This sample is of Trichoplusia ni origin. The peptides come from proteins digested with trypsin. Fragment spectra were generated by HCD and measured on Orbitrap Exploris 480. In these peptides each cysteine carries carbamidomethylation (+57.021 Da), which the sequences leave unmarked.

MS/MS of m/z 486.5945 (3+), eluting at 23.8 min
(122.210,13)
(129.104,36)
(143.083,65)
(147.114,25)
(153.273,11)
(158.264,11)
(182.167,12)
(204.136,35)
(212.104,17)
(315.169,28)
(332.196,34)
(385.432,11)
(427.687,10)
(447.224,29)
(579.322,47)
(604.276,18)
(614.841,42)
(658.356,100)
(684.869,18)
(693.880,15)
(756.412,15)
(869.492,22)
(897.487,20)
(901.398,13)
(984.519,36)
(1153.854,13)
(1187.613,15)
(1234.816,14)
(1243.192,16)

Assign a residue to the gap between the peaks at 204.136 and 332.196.
The distance between the peaks is 128.060, which fits the residue mass of glutamine (Q), 128.059.

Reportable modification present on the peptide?
None.

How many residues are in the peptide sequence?
Its length is 14 residues.

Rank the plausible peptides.
AASAAQRELIDQGK (almost certain)

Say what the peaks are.
147.11 = y1; 204.14 = y2; 332.20 = y3; 447.22 = y4; 579.32 = y10(2+); 614.84 = y11(2+); 658.36 = y12(2+); 693.88 = y13(2+); 143.08 = b2; 129.10 = y1-H2O; 315.17 = y3-NH3; 684.87 = y13-H2O(2+); 212.10 = b3-H2O

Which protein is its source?
Talin-1 isoform X1 (LOC113499982, A0A7E5W6Y1), residues 2963 to 2976.

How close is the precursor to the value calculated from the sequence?
Taking 486.5951 as the calculated m/z, the error equals -1.2 ppm.

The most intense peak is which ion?
Peak at m/z 658.356, assigned y12(2+): the last 12 residues (SAAQRELIDQGK), charge 2+.